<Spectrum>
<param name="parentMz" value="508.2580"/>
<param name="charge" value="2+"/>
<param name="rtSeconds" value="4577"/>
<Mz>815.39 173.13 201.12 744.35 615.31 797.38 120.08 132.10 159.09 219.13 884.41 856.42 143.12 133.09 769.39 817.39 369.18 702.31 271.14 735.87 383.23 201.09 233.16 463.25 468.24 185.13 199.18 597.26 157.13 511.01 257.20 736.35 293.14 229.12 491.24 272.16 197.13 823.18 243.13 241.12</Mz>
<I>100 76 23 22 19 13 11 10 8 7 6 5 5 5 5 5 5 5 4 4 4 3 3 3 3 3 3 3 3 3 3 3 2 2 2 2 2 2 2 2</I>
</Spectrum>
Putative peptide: SLAYNTFSI
Posterior probability: 0.80
Could also be: none found
Precursor neutral mass: 1014.501 Da
Assignments:
- y7, 815.39
- a2, 173.13
- b2, 201.12
- y6, 744.35
- b7, 797.38
- imm F, 120.08
- y1, 132.10
- y2, 219.13
- b8, 884.41
- a8, 856.42
- a7, 769.39
- internal LA, 185.13
- internal LA-CO, 157.13
- b3, 272.16

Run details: The sample is from Homo sapiens. Immunopeptidomics of patient-derived diffuse intrinsic pontine glioma (DIPG) cell lines to find HLA class I-presented peptide targets for immunotherapy. Four HLA-A*02:01-positive cell lines were lysed and HLA complexes captured sequentially, first with the anti-HLA-A2 antibody BB7.2, then with the pan class I antibody W6/32, giving one run per antibody per line. Conditions of this sample: strain: SU-DIPG35; material: cultured cells; health: diffuse intrinsic pontine glioma; medium: tumor stem medium; extract: HLA-A2 peptide pull-down (BB7.2); method: Q Exactive Plus, nanoLC-MS/MS DDA. Enzyme: none (no digestion step).